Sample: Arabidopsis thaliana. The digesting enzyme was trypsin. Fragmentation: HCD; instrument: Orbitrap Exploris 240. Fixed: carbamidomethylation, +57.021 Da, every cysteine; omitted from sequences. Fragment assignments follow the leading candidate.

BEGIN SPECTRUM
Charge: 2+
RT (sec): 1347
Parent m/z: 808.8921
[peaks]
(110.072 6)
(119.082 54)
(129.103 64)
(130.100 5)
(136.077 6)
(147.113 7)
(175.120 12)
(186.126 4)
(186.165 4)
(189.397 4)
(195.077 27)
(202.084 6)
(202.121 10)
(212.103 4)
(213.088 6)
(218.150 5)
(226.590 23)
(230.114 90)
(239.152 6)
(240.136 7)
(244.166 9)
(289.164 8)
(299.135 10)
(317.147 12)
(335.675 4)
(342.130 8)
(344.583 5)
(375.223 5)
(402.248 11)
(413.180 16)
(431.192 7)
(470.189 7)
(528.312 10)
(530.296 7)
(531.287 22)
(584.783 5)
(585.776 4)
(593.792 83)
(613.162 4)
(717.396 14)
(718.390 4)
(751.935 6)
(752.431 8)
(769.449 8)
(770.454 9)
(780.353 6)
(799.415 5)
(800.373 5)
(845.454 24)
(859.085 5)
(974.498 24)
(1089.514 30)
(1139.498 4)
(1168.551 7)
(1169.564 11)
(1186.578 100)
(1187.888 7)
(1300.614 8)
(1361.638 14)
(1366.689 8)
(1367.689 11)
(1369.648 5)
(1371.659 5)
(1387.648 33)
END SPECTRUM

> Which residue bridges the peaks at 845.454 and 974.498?
With a residue mass of 129.043, glutamate (E) matches the gap of 129.044.

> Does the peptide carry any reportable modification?
Yes, namely deamidation on N6.

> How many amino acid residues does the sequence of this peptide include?
It has 14 residues.

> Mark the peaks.
y1 175.120
internal SN 202.084
a2 202.121
b2-H2O 212.103
b2-NH3 213.088
b2 230.114
y2 289.164
b3-H2O 299.135
b3 317.147
internal PN(deam)E 342.130
y3 402.248
b4-H2O 413.180
b4 431.192
internal PN(deam)EQ 470.189
y4 531.287
y10-H2O++ 584.783
y10++ 593.792
y6 717.396
precursor-NH3++ 800.373
y7 845.454
y8 974.498
y9 1089.514
y10-H2O 1168.551
y10-NH3 1169.564
y10 1186.578
y11 1300.614
y12-H2O 1369.648
y12 1387.648

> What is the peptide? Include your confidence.
1. TQSNPN(deam)EQSVELNR [0.90]

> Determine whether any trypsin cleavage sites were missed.
Missed cleavages: none.

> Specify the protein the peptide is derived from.
Photosystem II reaction center protein L (psbL, P60129), residues 2 to 15.

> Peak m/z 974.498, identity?
For m/z 974.498, the assignment is y8: the last 8 residues (EQSVELNR), charge 1+.

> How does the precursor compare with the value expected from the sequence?
theoretical_mz=808.8792; error=+16.0 ppm.